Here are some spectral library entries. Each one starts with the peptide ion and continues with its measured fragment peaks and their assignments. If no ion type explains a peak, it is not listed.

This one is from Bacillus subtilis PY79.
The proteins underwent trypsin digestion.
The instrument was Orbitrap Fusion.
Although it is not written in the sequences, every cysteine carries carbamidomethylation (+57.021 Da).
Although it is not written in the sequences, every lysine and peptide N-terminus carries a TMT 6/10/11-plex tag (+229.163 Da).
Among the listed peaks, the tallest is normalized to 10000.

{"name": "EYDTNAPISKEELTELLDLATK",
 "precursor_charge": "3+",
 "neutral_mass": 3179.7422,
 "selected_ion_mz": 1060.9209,
 "ms2": [[136.076, 744, "immonium Y"], [230.170, 10000, "intact tag"], [331.218, 1818, "a(1)"], [359.213, 3130, "b(1)"], [376.276, 3897, "y(1)"], [477.325, 3208, "y(2)"], [494.282, 671, "a(2)"], [522.277, 1281, "b(2)"], [548.362, 2678, "y(3)"], [637.305, 6688, "b(3)"], [661.447, 4627, "y(4)"], [738.354, 1552, "b(4)"], [776.473, 2277, "y(5)"], [824.401, 1251, "a(5)"], [834.385, 451, "b(5)-H2O"], [852.396, 4559, "b(5)"], [889.558, 1541, "y(6)"], [895.438, 1018, "a(6)"], [913.525, 521, "internal-PISKEE"], [923.433, 4294, "b(6)"], [1002.641, 1029, "y(7)"], [1020.488, 772, "b(7)"], [1105.572, 441, "a(8)"], [1131.685, 769, "y(8)"], [1133.572, 1293, "b(8)"], [1220.604, 552, "b(9)"], [1232.733, 955, "y(9)"], [1345.821, 622, "y(10)"], [1577.861, 837, "b(10)"], [1678.910, 506, "a(11)"], [1706.906, 2177, "b(11)"], [1807.952, 1144, "a(12)"], [1817.941, 497, "b(12)-H2O"], [1835.947, 4703, "b(12)"], [1921.036, 937, "a(13)"], [1949.028, 2167, "b(13)"], [2032.071, 1386, "b(14)-H2O"], [2048.195, 1025, "y(14)"], [2050.077, 1322, "b(14)"], [2151.127, 1260, "a(15)"], [2161.112, 1214, "b(15)-H2O"], [2179.122, 3655, "b(15)"], [2258.331, 2207, "y(16)"], [2292.205, 1538, "b(16)"], [2329.365, 825, "y(17)"], [2520.320, 3869, "b(18)"], [2544.459, 575, "y(19)"], [2633.405, 600, "b(19)"], [3180.758, 6712, "precursor"]]}
How sure: 99%

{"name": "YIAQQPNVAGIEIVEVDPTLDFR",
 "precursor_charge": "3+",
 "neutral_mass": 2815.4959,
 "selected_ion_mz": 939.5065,
 "ms2": [[101.071, 960, "immonium Q"], [120.081, 1952, "immonium F"], [136.076, 1840, "immonium Y"], [175.119, 2149, "y(1)"], [230.171, 6473, "intact tag"], [311.172, 1077, "internal-PNV"], [322.188, 5248, "y(2)"], [393.235, 1053, "b(1)"], [506.320, 2105, "b(2)"], [577.357, 2759, "b(3)"], [677.422, 762, "a(4)"], [705.416, 3996, "b(4)"], [748.401, 8894, "y(6)"], [805.479, 1036, "a(5)"], [833.475, 10000, "b(5)"], [863.431, 870, "y(7)"], [945.475, 911, "y(8)-NH3"], [1044.571, 1337, "b(7)"], [1091.542, 937, "y(9)"], [1143.640, 4002, "b(8)"], [1190.609, 1477, "y(10)"]]}
How sure: 99%